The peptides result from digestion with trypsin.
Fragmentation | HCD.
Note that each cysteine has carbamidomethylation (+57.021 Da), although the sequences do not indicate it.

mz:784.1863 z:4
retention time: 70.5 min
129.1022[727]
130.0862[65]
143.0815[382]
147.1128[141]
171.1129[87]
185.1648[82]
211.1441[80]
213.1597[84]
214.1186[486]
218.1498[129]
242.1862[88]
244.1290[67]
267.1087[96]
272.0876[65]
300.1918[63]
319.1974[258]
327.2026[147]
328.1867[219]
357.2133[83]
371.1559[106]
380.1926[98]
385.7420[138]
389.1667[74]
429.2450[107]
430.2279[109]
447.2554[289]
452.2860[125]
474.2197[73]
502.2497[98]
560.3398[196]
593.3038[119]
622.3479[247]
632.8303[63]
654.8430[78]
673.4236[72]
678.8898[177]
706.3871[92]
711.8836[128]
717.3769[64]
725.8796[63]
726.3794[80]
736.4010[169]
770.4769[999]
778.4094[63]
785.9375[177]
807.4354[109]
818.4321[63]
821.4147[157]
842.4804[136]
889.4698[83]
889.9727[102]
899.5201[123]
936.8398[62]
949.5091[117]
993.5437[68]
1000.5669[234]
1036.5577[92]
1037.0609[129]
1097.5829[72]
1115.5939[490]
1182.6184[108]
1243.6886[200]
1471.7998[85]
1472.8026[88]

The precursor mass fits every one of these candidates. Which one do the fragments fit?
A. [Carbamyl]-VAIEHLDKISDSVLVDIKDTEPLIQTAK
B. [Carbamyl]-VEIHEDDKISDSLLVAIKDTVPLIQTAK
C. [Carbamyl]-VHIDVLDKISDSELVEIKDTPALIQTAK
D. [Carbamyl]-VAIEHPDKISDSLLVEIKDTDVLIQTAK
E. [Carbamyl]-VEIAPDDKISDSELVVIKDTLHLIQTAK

Choose A, [Carbamyl]-VAIEHLDKISDSVLVDIKDTEPLIQTAK. Per candidate, the matched b and y ions number 30 for A, 10 for B, 7 for C, 10 for D and 7 for E.

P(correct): 99%
Labelled peaks:
129.1022	y1-H2O
130.0862	y1-NH3
143.0815	b1
147.1128	y1
185.1648	internal VL-CO
211.1441	internal PL
213.1597	internal VL
214.1186	b2
218.1498	y2
242.1862	internal KI
244.1290	internal DK
267.1087	internal EH
300.1918	internal SVL
319.1974	y3
327.2026	b3
328.1867	internal LVD
357.2133	internal LDK
380.1926	internal IEH
385.7420	y7 2+
389.1667	internal SDSV
429.2450	y4-H2O
430.2279	y4-NH3
447.2554	y4
452.2860	internal PLIQ
474.2197	internal KDTE
560.3398	y5
593.3038	b5
622.3479	y11 2+
632.8303	b11 2+
673.4236	y6
678.8898	y12 2+
706.3871	b6
725.8796	b13 2+
726.3794	b13 2+ isotope
736.4010	y13 2+
770.4769	y7
785.9375	y14 2+
821.4147	b7
842.4804	y15 2+
889.4698	b16 2+
889.9727	b16 2+ isotope
899.5201	y8
949.5091	b8
1000.5669	y9
1036.5577	y19 2+
1037.0609	y19 2+ isotope
1097.5829	y10-H2O
1115.5939	y10
1182.6184	b21 2+
1243.6886	y11
1471.7998	y13
1472.8026	y13 isotope